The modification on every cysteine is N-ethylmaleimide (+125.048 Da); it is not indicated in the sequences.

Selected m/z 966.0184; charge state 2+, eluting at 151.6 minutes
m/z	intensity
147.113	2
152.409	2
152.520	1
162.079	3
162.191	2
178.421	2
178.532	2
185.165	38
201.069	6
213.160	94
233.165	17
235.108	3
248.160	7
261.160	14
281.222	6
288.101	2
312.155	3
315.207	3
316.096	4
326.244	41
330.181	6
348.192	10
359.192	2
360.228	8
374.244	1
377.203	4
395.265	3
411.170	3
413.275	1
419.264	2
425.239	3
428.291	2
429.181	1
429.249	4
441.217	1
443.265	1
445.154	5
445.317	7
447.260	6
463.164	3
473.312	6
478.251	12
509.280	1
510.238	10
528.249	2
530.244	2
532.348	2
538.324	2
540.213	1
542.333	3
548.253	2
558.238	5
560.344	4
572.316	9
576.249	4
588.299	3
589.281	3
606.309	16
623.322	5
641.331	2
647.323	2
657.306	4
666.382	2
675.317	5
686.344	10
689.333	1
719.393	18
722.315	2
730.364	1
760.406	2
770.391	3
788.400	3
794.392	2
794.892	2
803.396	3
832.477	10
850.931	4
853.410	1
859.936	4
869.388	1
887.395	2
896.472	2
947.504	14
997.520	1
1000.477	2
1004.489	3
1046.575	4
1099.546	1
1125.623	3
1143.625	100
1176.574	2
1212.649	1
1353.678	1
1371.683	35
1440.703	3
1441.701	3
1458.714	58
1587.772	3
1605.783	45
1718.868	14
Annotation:
  147.113 y1
  248.160 y2
  377.203 y3
  478.251 y4
  606.309 y5
  719.393 y6
  832.477 y7
  947.504 y8
  1046.575 y9
  1143.625 y10
  572.316 y10^2
  1371.683 y11
  686.344 y11^2
  1458.714 y12
  1605.783 y13
  803.396 y13^2
  1718.868 y14
  859.936 y14^2
  213.160 b2
  326.244 b3
  473.312 b4
  560.344 b5
  788.400 b6
  1099.546 b9
  359.192 y3-H2O
  588.299 y5-H2O
  589.281 y5-NH3
  1125.623 y10-H2O
  1353.678 y11-H2O
  1440.703 y12-H2O
  1587.772 y13-H2O
  794.392 y13-H2O^2
  850.931 y14-H2O^2
  542.333 b5-H2O
  770.391 b6-H2O
  185.165 a2
  445.317 a4
  532.348 a5
  760.406 a6
  233.165 internal IF-CO
  235.108 internal FS
  261.160 internal IF
  288.101 internal SC-CO
  312.155 internal PVD
  316.096 internal SC
  330.181 internal IFS-H2O
  348.192 internal IFS
  360.228 internal VIF
  425.239 internal PVDI
  445.154 internal FSC-H2O
  447.260 internal VIFS
  463.164 internal FSC
  538.324 internal PVDII
  540.213 internal CPVD
  576.249 internal IFSC
  666.382 internal PVDIIQ
  794.892 y13-H2O^2 isotope
  1441.701 y12-H2O isotope
Possible peptides:
1) IVIFSCPVDIIQTETK [firm, 99%]
Modified residues: only the fixed ones
Elemental formula: C88H143N19O27S
Calculated monoisotopic mass: 1930.0122 Da
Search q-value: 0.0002
Protein match: T-complex protein 1 subunit theta (CCT8, Q7K3J0)
Neutral mass: 1930.022 Da
Order taken from the database: I1-V2

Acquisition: Sample source (organism): Drosophila melanogaster. For digestion, trypsin was used. Fragment spectra were generated by HCD and measured on Q Exactive Plus.